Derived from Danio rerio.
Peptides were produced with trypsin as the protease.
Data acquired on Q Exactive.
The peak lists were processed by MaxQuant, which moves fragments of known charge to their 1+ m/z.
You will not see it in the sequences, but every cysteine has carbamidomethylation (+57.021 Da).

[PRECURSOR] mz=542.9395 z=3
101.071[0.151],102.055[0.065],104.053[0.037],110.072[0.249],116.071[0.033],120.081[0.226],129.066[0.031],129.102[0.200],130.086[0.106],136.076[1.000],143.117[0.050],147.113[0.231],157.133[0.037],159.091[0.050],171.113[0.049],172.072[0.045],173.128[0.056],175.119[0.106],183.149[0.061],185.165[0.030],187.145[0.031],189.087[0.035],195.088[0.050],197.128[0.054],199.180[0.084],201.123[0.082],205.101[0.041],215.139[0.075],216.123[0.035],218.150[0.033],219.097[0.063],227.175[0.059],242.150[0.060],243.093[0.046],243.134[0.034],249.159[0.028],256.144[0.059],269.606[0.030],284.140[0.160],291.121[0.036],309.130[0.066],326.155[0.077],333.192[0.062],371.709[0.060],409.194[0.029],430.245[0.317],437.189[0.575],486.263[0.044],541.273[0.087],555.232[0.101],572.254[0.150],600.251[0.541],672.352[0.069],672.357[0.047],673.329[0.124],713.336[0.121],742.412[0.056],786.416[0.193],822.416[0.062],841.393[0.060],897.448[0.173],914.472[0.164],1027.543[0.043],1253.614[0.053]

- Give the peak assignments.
  imm Y = 136.076; b4 = 437.189; b5 = 600.251; y3 = 430.245; imm H = 110.072; y1 = 147.113; y1-18 = 129.102; y6 = 786.416; y7-17 = 897.448; y7 = 914.472; PW internal = 284.140; imm Q = 101.071; a5 = 572.254; y5 = 673.329; b6 = 713.336; y1-17 = 130.086; y4-18 = 541.273; b3 = 309.130; imm E = 102.055; b4^2+ = 219.097; y2 = 333.192; b7 = 841.393; IQ internal = 242.150; PW-28 internal = 256.144; b2 = 195.088; imm W = 159.091; GN internal = 172.072; b3-18 = 291.121; a4 = 409.194

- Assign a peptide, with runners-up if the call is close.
  HGNQYIQLNEPWK
Match probability: 99%
Alternative assignments: none found

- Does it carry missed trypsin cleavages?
  None present.

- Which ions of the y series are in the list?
  y1, y2, y3, y5, y6 and y7.